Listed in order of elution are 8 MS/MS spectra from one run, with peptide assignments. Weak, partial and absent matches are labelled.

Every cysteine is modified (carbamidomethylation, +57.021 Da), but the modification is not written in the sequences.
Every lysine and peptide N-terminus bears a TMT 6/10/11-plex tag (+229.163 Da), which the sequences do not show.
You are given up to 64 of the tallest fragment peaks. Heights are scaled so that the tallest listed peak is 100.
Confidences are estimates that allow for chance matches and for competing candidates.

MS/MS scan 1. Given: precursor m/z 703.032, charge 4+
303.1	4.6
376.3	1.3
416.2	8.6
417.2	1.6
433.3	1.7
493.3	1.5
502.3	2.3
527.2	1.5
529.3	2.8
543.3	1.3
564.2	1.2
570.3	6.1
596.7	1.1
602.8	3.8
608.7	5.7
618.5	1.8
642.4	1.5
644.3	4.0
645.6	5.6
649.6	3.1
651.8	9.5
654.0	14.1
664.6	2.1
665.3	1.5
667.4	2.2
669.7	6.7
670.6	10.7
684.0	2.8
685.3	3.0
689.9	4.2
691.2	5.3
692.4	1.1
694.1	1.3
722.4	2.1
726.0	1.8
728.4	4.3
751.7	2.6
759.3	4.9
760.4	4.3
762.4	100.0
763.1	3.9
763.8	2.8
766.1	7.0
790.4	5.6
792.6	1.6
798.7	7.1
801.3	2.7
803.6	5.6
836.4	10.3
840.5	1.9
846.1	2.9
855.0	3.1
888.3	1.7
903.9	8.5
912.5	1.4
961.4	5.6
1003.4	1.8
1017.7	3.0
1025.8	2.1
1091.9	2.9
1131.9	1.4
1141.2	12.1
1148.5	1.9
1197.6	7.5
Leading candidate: KTS[Phospho]S[Phospho]DDES[Phospho]EEDEDDLLQR - weak or KT[Phospho]SS[Phospho]DDES[Phospho]EEDEDDLLQR - very weak or KT[Phospho]S[Phospho]SDDES[Phospho]EEDEDDLLQR - very weak
Same sequence; the site is what is uncertain.
Assigned peaks, assuming the first:
303.1	4.6 y2
376.3	1.3 unknown
416.2	8.6 y3
417.2	1.6 y3 iso1
433.3	1.7 unknown
493.3	1.5 unknown
502.3	2.3 y8 2+
527.2	1.5 unknown
529.3	2.8 y4
543.3	1.3 unknown
564.2	1.2 unknown
570.3	6.1 unknown
596.7	1.1 unknown
602.8	3.8 unknown
608.7	5.7 unknown
618.5	1.8 unknown
642.4	1.5 unknown
644.3	4.0 y5
645.6	5.6 unknown
649.6	3.1 unknown
651.8	9.5 unknown
654.0	14.1 unknown
664.6	2.1 unknown
665.3	1.5 unknown
667.4	2.2 unknown
669.7	6.7 unknown
670.6	10.7 b2-H2O
684.0	2.8 unknown
685.3	3.0 unknown
689.9	4.2 unknown
691.2	5.3 b7 2+
692.4	1.1 unknown
694.1	1.3 unknown
722.4	2.1 unknown
726.0	1.8 unknown
728.4	4.3 unknown
751.7	2.6 unknown
759.3	4.9 y6
760.4	4.3 unknown
762.4	100.0 unknown
763.1	3.9 unknown
763.8	2.8 unknown
766.1	7.0 unknown
790.4	5.6 b9-H3PO4 2+
792.6	1.6 unknown
798.7	7.1 unknown
801.3	2.7 unknown
803.6	5.6 unknown
836.4	10.3 y13 2+ or b16 3+
840.5	1.9 unknown
846.1	2.9 unknown
855.0	3.1 b10-H3PO4 2+
888.3	1.7 unknown
903.9	8.5 b10 2+
912.5	1.4 unknown
961.4	5.6 b11 2+
1003.4	1.8 unknown
1017.7	3.0 unknown
1025.8	2.1 b12 2+
1091.9	2.9 b14-H3PO4 2+
1131.9	1.4 unknown
1141.2	12.1 b14 2+
1148.5	1.9 unknown
1197.6	7.5 b15 2+

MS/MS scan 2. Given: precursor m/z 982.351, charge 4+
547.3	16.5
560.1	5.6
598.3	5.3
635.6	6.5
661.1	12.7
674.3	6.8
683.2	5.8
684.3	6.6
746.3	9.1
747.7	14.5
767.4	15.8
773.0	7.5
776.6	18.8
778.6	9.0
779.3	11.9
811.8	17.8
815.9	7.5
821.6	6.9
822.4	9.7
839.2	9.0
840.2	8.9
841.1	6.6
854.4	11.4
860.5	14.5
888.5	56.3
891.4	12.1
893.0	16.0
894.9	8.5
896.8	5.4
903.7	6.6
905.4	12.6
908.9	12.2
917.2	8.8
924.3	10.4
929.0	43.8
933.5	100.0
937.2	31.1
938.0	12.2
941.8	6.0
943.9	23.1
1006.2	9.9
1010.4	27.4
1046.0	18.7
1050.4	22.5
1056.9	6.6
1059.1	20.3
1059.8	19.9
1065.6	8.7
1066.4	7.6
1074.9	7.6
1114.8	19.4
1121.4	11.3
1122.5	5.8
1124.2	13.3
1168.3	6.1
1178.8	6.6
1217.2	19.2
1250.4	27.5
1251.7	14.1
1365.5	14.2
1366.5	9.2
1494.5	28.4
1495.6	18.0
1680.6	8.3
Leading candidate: GFINDDDDEDEGEEDEGS[Phospho]DS[Phospho]GDS[Phospho]EDDVGHK - strong
Assigned peaks:
547.3	16.5 b3
560.1	5.6 unknown
598.3	5.3 y8 2+
635.6	6.5 unknown
661.1	12.7 unknown
674.3	6.8 unknown
683.2	5.8 b10 2+
684.3	6.6 y10 2+
746.3	9.1 unknown
747.7	14.5 b11 2+
767.4	15.8 unknown
773.0	7.5 unknown
776.6	18.8 unknown
778.6	9.0 unknown
779.3	11.9 unknown
811.8	17.8 y19 3+
815.9	7.5 unknown
821.6	6.9 unknown
822.4	9.7 unknown
839.2	9.0 unknown
840.2	8.9 unknown
841.1	6.6 unknown
854.4	11.4 unknown
860.5	14.5 unknown
888.5	56.3 y14-H3PO4 2+
891.4	12.1 b6
893.0	16.0 y21 3+
894.9	8.5 unknown
896.8	5.4 unknown
903.7	6.6 unknown
905.4	12.6 unknown
908.9	12.2 y13 2+
917.2	8.8 unknown
924.3	10.4 unknown
929.0	43.8 unknown
933.5	100.0 unknown
937.2	31.1 y14 2+
938.0	12.2 unknown
941.8	6.0 unknown
943.9	23.1 unknown
1006.2	9.9 unknown
1010.4	27.4 y7-H2O or y16-H3PO4 2+
1046.0	18.7 unknown
1050.4	22.5 y16-H2O 2+
1056.9	6.6 y26-H3PO4 3+
1059.1	20.3 unknown
1059.8	19.9 y16 2+
1065.6	8.7 unknown
1066.4	7.6 unknown
1074.9	7.6 y17-H3PO4 2+
1114.8	19.4 y17-H2O 2+
1121.4	11.3 b8
1122.5	5.8 b8 iso1
1124.2	13.3 y17 2+
1168.3	6.1 unknown
1178.8	6.6 unknown
1217.2	19.2 y19 2+
1250.4	27.5 b9
1251.7	14.1 unknown
1365.5	14.2 b10
1366.5	9.2 unknown
1494.5	28.4 b11
1495.6	18.0 b11 iso1
1680.6	8.3 b13

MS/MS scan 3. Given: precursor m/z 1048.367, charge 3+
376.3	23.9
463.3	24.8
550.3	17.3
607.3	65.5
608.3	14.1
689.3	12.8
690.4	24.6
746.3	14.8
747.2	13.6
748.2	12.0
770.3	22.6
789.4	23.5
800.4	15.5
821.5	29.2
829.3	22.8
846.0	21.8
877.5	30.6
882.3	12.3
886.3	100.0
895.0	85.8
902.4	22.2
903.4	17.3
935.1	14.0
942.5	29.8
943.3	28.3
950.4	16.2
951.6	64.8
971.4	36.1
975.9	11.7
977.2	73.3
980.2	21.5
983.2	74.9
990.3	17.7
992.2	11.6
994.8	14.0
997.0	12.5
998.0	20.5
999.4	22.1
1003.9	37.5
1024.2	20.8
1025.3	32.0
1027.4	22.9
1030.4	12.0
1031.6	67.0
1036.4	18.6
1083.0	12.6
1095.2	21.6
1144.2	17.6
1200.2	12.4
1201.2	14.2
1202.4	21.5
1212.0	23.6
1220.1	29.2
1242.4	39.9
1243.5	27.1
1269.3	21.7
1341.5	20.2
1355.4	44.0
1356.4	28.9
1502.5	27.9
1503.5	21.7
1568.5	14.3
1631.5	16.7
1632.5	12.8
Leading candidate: DS[Phospho]GS[Phospho]DEDFLM[Oxidation]EDDDDS[Phospho]DYGSSK - strong
Assigned peaks:
376.3	23.9 y1
463.3	24.8 y2
550.3	17.3 y3
607.3	65.5 y4
608.3	14.1 y4 iso1
689.3	12.8 unknown
690.4	24.6 unknown
746.3	14.8 unknown
747.2	13.6 unknown
748.2	12.0 unknown
770.3	22.6 y5
789.4	23.5 unknown
800.4	15.5 unknown
821.5	29.2 y12 2+
829.3	22.8 unknown
846.0	21.8 y13-H3PO4 2+
877.5	30.6 unknown
882.3	12.3 b6-H3PO4 or b13-H3PO4 2+
886.3	100.0 unknown
895.0	85.8 y13 2+
902.4	22.2 y14-H3PO4 2+
903.4	17.3 unknown
935.1	14.0 unknown
942.5	29.8 y14-H2O 2+
943.3	28.3 unknown
950.4	16.2 unknown
951.6	64.8 y14 2+
971.4	36.1 unknown
975.9	11.7 y15-H3PO4 2+
977.2	73.3 unknown
980.2	21.5 b6
983.2	74.9 unknown
990.3	17.7 unknown
992.2	11.6 unknown
994.8	14.0 unknown
997.0	12.5 unknown
998.0	20.5 unknown
999.4	22.1 unknown
1003.9	37.5 unknown
1024.2	20.8 unknown
1025.3	32.0 y15 2+
1027.4	22.9 unknown
1030.4	12.0 unknown
1031.6	67.0 unknown
1036.4	18.6 unknown
1083.0	12.6 unknown
1095.2	21.6 b7
1144.2	17.6 unknown
1200.2	12.4 unknown
1201.2	14.2 unknown
1202.4	21.5 unknown
1212.0	23.6 unknown
1220.1	29.2 b18-H3PO4 2+
1242.4	39.9 b8
1243.5	27.1 b8 iso1
1269.3	21.7 unknown
1341.5	20.2 unknown
1355.4	44.0 b9
1356.4	28.9 b9 iso1
1502.5	27.9 b10
1503.5	21.7 b10 iso1
1568.5	14.3 unknown
1631.5	16.7 b11
1632.5	12.8 b11 iso1

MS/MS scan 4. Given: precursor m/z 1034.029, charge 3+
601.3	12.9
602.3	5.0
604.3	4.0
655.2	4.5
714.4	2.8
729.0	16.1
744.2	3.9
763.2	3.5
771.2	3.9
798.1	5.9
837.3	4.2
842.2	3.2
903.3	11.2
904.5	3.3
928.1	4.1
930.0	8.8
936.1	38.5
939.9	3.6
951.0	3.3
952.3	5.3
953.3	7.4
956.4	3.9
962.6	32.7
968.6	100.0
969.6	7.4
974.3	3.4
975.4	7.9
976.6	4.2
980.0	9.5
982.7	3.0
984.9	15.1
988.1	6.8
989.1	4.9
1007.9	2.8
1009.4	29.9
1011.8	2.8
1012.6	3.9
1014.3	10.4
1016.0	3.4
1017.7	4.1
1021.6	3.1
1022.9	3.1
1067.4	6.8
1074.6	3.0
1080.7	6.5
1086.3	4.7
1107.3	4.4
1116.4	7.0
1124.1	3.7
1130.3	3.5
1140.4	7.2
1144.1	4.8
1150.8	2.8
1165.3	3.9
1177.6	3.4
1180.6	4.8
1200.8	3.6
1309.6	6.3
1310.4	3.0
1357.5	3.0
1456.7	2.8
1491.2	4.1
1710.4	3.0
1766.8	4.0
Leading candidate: IHDLEDDLEM[Oxidation]S[Phospho]S[Phospho]DAS[Phospho]DAS[Phospho]GEEGGR - very strong
Assigned peaks:
601.3	12.9 unknown
602.3	5.0 unknown
604.3	4.0 y6
655.2	4.5 unknown
714.4	2.8 unknown
729.0	16.1 b10 2+
744.2	3.9 y8-H3PO4
763.2	3.5 b11-H3PO4 2+
771.2	3.9 y7
798.1	5.9 unknown
837.3	4.2 b5
842.2	3.2 y8
903.3	11.2 unknown
904.5	3.3 unknown
928.1	4.1 unknown
930.0	8.8 unknown
936.1	38.5 unknown
939.9	3.6 b14-H3PO4 2+
951.0	3.3 unknown
952.3	5.3 unknown
953.3	7.4 b13 2+
956.4	3.9 unknown
962.6	32.7 unknown
968.6	100.0 y17-H3PO4 2+
969.6	7.4 unknown
974.3	3.4 unknown
975.4	7.9 unknown
976.6	4.2 unknown
980.0	9.5 b14-H2O 2+
982.7	3.0 unknown
984.9	15.1 unknown
988.1	6.8 unknown
989.1	4.9 unknown
1007.9	2.8 unknown
1009.4	29.9 unknown
1011.8	2.8 unknown
1012.6	3.9 unknown
1014.3	10.4 unknown
1016.0	3.4 unknown
1017.7	4.1 unknown
1021.6	3.1 unknown
1022.9	3.1 unknown
1067.4	6.8 b7
1074.6	3.0 y18 2+
1080.7	6.5 b16-H3PO4 2+
1086.3	4.7 unknown
1107.3	4.4 unknown
1116.4	7.0 b17-H3PO4 2+
1124.1	3.7 y10
1130.3	3.5 unknown
1140.4	7.2 unknown
1144.1	4.8 unknown
1150.8	2.8 unknown
1165.3	3.9 unknown
1177.6	3.4 unknown
1180.6	4.8 b8
1200.8	3.6 unknown
1309.6	6.3 b9
1310.4	3.0 unknown
1357.5	3.0 b21-H3PO4 2+
1456.7	2.8 b10
1491.2	4.1 unknown
1710.4	3.0 unknown
1766.8	4.0 unknown

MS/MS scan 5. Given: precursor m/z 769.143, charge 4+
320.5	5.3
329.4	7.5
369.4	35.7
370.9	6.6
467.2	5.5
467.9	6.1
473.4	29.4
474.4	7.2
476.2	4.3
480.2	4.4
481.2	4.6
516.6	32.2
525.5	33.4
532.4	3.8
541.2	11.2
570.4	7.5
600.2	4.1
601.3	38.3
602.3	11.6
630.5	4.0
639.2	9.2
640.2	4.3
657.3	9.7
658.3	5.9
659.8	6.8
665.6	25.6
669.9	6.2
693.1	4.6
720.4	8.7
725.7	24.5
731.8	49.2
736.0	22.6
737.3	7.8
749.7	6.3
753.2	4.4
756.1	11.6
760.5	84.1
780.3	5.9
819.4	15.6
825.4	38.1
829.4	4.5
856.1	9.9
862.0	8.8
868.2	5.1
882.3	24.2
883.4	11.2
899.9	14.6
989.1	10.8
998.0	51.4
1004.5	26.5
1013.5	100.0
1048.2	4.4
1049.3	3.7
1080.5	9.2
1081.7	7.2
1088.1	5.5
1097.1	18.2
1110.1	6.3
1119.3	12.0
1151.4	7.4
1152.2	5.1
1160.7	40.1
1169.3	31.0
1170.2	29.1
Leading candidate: WGQPPSPTPVPRPPDADPNTPS[Phospho]PK - strong
Assigned peaks:
320.5	5.3 unknown
329.4	7.5 unknown
369.4	35.7 y4 2+
370.9	6.6 y5-H3PO4 2+
467.2	5.5 unknown
467.9	6.1 unknown
473.4	29.4 y2 or b2
474.4	7.2 unknown
476.2	4.3 unknown
480.2	4.4 unknown
481.2	4.6 unknown
516.6	32.2 unknown
525.5	33.4 y7 2+
532.4	3.8 unknown
541.2	11.2 unknown
570.4	7.5 unknown
600.2	4.1 unknown
601.3	38.3 b3
602.3	11.6 b3 iso1
630.5	4.0 unknown
639.2	9.2 unknown
640.2	4.3 unknown
657.3	9.7 unknown
658.3	5.9 unknown
659.8	6.8 unknown
665.6	25.6 y16 3+
669.9	6.2 unknown
693.1	4.6 unknown
720.4	8.7 y4-NH3
725.7	24.5 unknown
731.8	49.2 y18 3+
736.0	22.6 unknown
737.3	7.8 unknown
749.7	6.3 unknown
753.2	4.4 unknown
756.1	11.6 unknown
760.5	84.1 y19 3+ or y20-H3PO4 3+
780.3	5.9 unknown
819.4	15.6 unknown
825.4	38.1 y21 3+
829.4	4.5 unknown
856.1	9.9 unknown
862.0	8.8 unknown
868.2	5.1 unknown
882.3	24.2 b6
883.4	11.2 b6 iso1
899.9	14.6 y14 2+ or y15-H3PO4 2+
989.1	10.8 unknown
998.0	51.4 y16 2+
1004.5	26.5 unknown
1013.5	100.0 b17 2+
1048.2	4.4 unknown
1049.3	3.7 unknown
1080.5	9.2 b8
1081.7	7.2 unknown
1088.1	5.5 unknown
1097.1	18.2 unknown
1110.1	6.3 unknown
1119.3	12.0 unknown
1151.4	7.4 unknown
1152.2	5.1 unknown
1160.7	40.1 unknown
1169.3	31.0 b20 2+
1170.2	29.1 unknown

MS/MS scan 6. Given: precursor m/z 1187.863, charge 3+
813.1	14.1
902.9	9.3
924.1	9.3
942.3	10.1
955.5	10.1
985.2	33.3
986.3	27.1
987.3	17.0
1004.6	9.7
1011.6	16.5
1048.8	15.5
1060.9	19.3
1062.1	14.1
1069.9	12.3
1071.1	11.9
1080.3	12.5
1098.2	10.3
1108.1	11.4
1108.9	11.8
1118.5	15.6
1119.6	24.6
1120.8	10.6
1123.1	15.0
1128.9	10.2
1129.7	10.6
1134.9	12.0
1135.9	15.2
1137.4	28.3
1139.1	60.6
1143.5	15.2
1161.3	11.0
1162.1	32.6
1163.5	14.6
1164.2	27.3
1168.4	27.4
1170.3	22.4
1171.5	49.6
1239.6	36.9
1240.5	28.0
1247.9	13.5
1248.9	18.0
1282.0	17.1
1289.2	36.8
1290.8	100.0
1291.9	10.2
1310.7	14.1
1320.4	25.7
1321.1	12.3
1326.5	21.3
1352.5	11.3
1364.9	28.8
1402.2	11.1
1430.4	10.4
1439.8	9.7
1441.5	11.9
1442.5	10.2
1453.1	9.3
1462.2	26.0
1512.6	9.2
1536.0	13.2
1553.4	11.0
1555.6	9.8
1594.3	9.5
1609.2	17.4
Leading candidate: EPLEDGDPEDDRT[Phospho]LDDDELAEYDLDK isolated at M+1 - very strong
Assigned peaks:
813.1	14.1 unknown
902.9	9.3 unknown
924.1	9.3 unknown
942.3	10.1 unknown
955.5	10.1 unknown
985.2	33.3 b7
986.3	27.1 unknown
987.3	17.0 unknown
1004.6	9.7 unknown
1011.6	16.5 y6 or y15-H3PO4 2+
1048.8	15.5 unknown
1060.9	19.3 unknown
1062.1	14.1 unknown
1069.9	12.3 b17-H3PO4 2+
1071.1	11.9 unknown
1080.3	12.5 unknown
1098.2	10.3 unknown
1108.1	11.4 unknown
1108.9	11.8 unknown
1118.5	15.6 unknown
1119.6	24.6 unknown
1120.8	10.6 unknown
1123.1	15.0 unknown
1128.9	10.2 unknown
1129.7	10.6 unknown
1134.9	12.0 unknown
1135.9	15.2 unknown
1137.4	28.3 unknown
1139.1	60.6 unknown
1143.5	15.2 unknown
1161.3	11.0 unknown
1162.1	32.6 unknown
1163.5	14.6 unknown
1164.2	27.3 unknown
1168.4	27.4 unknown
1170.3	22.4 unknown
1171.5	49.6 unknown
1239.6	36.9 unknown
1240.5	28.0 unknown
1247.9	13.5 unknown
1248.9	18.0 unknown
1282.0	17.1 unknown
1289.2	36.8 unknown
1290.8	100.0 b21-H3PO4 2+
1291.9	10.2 unknown
1310.7	14.1 unknown
1320.4	25.7 unknown
1321.1	12.3 unknown
1326.5	21.3 b10
1352.5	11.3 unknown
1364.9	28.8 unknown
1402.2	11.1 unknown
1430.4	10.4 unknown
1439.8	9.7 y10
1441.5	11.9 b11
1442.5	10.2 b11 iso1
1453.1	9.3 unknown
1462.2	26.0 unknown
1512.6	9.2 unknown
1536.0	13.2 unknown
1553.4	11.0 y24 2+
1555.6	9.8 unknown
1594.3	9.5 unknown
1609.2	17.4 unknown

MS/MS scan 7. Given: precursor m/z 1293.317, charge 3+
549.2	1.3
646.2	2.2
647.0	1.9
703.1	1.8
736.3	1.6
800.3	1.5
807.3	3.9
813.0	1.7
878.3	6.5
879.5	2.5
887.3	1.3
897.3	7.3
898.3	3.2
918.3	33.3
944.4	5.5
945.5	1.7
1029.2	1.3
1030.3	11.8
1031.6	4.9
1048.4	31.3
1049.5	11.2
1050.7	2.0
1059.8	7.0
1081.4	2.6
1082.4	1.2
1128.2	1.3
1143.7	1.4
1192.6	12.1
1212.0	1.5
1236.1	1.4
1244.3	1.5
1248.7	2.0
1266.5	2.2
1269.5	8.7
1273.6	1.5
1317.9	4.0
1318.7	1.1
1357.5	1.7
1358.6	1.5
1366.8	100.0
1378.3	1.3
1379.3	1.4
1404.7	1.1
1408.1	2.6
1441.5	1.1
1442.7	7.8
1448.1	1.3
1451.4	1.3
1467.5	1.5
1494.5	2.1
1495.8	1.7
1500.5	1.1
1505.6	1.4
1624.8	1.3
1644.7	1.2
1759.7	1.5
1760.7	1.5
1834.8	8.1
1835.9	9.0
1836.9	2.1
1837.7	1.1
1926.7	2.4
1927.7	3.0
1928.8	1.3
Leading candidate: SSSSSAAAST[Phospho]PPPGPPAPADPLGYLPLHGGYQYK isolated at M+1 - moderate or SSSSSAAAS[Phospho]TPPPGPPAPADPLGYLPLHGGYQYK isolated at M+1 - very weak
Same sequence; the site is what is uncertain.
Assigned peaks, assuming the first:
549.2	1.3 unknown
646.2	2.2 y9 2+
647.0	1.9 unknown
703.1	1.8 unknown
736.3	1.6 unknown
800.3	1.5 unknown
807.3	3.9 b7
813.0	1.7 unknown
878.3	6.5 b8
879.5	2.5 unknown
887.3	1.3 unknown
897.3	7.3 unknown
898.3	3.2 unknown
918.3	33.3 y14 2+
944.4	5.5 y6
945.5	1.7 y6 iso1
1029.2	1.3 unknown
1030.3	11.8 unknown
1031.6	4.9 unknown
1048.4	31.3 b10-H3PO4
1049.5	11.2 b10-H3PO4 iso1
1050.7	2.0 unknown
1059.8	7.0 y17 2+
1081.4	2.6 y7
1082.4	1.2 y7 iso1
1128.2	1.3 unknown
1143.7	1.4 unknown
1192.6	12.1 y20 2+
1212.0	1.5 unknown
1236.1	1.4 unknown
1244.3	1.5 unknown
1248.7	2.0 unknown
1266.5	2.2 unknown
1269.5	8.7 y22 2+
1273.6	1.5 unknown
1317.9	4.0 y23 2+
1318.7	1.1 unknown
1357.5	1.7 unknown
1358.6	1.5 unknown
1366.8	100.0 unknown
1378.3	1.3 unknown
1379.3	1.4 unknown
1404.7	1.1 unknown
1408.1	2.6 y25-H3PO4 2+
1441.5	1.1 unknown
1442.7	7.8 unknown
1448.1	1.3 unknown
1451.4	1.3 unknown
1467.5	1.5 unknown
1494.5	2.1 b14
1495.8	1.7 unknown
1500.5	1.1 unknown
1505.6	1.4 unknown
1624.8	1.3 unknown
1644.7	1.2 unknown
1759.7	1.5 b17
1760.7	1.5 b17 iso1
1834.8	8.1 y14
1835.9	9.0 y14 iso1
1836.9	2.1 unknown
1837.7	1.1 unknown
1926.7	2.4 unknown
1927.7	3.0 unknown
1928.8	1.3 unknown

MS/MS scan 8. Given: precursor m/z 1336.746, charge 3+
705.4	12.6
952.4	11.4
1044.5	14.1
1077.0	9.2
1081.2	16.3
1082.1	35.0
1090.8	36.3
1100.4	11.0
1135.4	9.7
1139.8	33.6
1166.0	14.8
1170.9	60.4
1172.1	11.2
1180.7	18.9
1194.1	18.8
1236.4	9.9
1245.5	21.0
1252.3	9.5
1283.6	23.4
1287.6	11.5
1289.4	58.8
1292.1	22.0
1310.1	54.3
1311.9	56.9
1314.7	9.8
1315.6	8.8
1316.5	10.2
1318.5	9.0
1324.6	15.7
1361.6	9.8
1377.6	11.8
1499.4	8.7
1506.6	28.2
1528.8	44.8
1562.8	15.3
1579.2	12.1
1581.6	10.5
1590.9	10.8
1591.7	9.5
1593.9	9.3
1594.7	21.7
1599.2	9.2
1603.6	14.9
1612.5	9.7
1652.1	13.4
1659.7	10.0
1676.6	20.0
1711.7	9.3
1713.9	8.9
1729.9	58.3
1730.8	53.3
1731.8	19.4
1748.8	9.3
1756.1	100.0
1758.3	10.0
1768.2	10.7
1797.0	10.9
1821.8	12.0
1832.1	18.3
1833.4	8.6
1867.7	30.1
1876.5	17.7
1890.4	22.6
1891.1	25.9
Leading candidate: TS[Phospho]PKPAVVETVTTAKPQQIQALMDEVTK isolated at M+1 - moderate or TSPKPAVVET[Phospho]VTTAKPQQIQALMDEVTK isolated at M+1 - very weak
Same sequence; the site is what is uncertain.
Assigned peaks, assuming the first:
705.4	12.6 y4
952.4	11.4 unknown
1044.5	14.1 y14 2+
1077.0	9.2 unknown
1081.2	16.3 unknown
1082.1	35.0 unknown
1090.8	36.3 b15-H3PO4 2+
1100.4	11.0 unknown
1135.4	9.7 y8
1139.8	33.6 b15 2+
1166.0	14.8 unknown
1170.9	60.4 y26 3+
1172.1	11.2 unknown
1180.7	18.9 y17 2+
1194.1	18.8 unknown
1236.4	9.9 unknown
1245.5	21.0 unknown
1252.3	9.5 b17 2+
1283.6	23.4 unknown
1287.6	11.5 unknown
1289.4	58.8 unknown
1292.1	22.0 unknown
1310.1	54.3 unknown
1311.9	56.9 unknown
1314.7	9.8 unknown
1315.6	8.8 unknown
1316.5	10.2 b18 2+
1318.5	9.0 unknown
1324.6	15.7 unknown
1361.6	9.8 unknown
1377.6	11.8 unknown
1499.4	8.7 unknown
1506.6	28.2 unknown
1528.8	44.8 b22 2+ or y24 2+
1562.8	15.3 unknown
1579.2	12.1 unknown
1581.6	10.5 unknown
1590.9	10.8 unknown
1591.7	9.5 unknown
1593.9	9.3 unknown
1594.7	21.7 b23 2+
1599.2	9.2 unknown
1603.6	14.9 unknown
1612.5	9.7 unknown
1652.1	13.4 b24 2+
1659.7	10.0 unknown
1676.6	20.0 unknown
1711.7	9.3 unknown
1713.9	8.9 unknown
1729.9	58.3 y13
1730.8	53.3 y13 iso1
1731.8	19.4 unknown
1748.8	9.3 b12
1756.1	100.0 unknown
1758.3	10.0 unknown
1768.2	10.7 unknown
1797.0	10.9 unknown
1821.8	12.0 unknown
1832.1	18.3 b13-H2O
1833.4	8.6 unknown
1867.7	30.1 unknown
1876.5	17.7 unknown
1890.4	22.6 unknown
1891.1	25.9 unknown

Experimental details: Source species: Homo sapiens. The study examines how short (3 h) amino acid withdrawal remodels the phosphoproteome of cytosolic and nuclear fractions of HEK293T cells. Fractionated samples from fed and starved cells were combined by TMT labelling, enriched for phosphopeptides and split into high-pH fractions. Nuclear/cytosolic fractionation; LysC/trypsin digestion, TMT labelling and pooling, Fe-NTA phosphopeptide enrichment, high-pH reversed-phase fractionation (6 fractions); nanoLC on Accucore150 C18, Orbitrap Fusion Lumos, SPS-MS3 TMT. Experimental condition: strain: HEK293T; material: cells; extract: phosphopeptide enrichment (Fe-NTA); fraction: 1. Proteolysis was carried out with trypsin. Mass spectrometer: Orbitrap Fusion Lumos. Fragmentation method: CID. Fragments were measured at unit resolution, so match them within 0.5 m/z.